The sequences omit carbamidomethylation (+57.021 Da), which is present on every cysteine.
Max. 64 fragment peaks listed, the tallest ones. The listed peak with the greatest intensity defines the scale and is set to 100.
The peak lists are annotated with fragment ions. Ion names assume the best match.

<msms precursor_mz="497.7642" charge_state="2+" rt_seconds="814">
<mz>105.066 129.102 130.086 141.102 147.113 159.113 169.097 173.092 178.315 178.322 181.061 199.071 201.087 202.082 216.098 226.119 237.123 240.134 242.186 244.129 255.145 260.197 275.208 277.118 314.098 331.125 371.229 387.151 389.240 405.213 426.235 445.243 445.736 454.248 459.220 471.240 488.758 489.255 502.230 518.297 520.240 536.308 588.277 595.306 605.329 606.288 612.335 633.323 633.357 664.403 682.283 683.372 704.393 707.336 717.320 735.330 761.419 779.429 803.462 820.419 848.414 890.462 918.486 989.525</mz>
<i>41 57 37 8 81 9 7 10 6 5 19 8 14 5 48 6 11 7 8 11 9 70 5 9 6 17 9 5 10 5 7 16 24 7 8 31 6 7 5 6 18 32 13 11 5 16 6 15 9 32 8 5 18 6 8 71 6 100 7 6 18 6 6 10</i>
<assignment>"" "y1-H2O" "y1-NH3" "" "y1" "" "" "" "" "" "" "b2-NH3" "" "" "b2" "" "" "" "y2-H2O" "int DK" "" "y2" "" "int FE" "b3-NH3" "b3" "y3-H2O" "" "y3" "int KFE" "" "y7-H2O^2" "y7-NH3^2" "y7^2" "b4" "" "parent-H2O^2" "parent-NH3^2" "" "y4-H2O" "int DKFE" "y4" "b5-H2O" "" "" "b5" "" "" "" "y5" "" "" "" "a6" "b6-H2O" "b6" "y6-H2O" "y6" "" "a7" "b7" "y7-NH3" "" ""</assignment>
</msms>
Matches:
1. SQDKFEIK [very high]
Molecular formula: C44H71N11O15; Calculated mass: 993.5131 Da; Error: +0.7 ppm

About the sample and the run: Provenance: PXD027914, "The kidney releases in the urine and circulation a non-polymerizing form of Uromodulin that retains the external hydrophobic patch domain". Sample details: organism: Homo sapiens; method: Orbitrap Fusion Lumos, trypsin digest, EThcD. Digest: trypsin. The spectra were recorded with HCD fragmentation.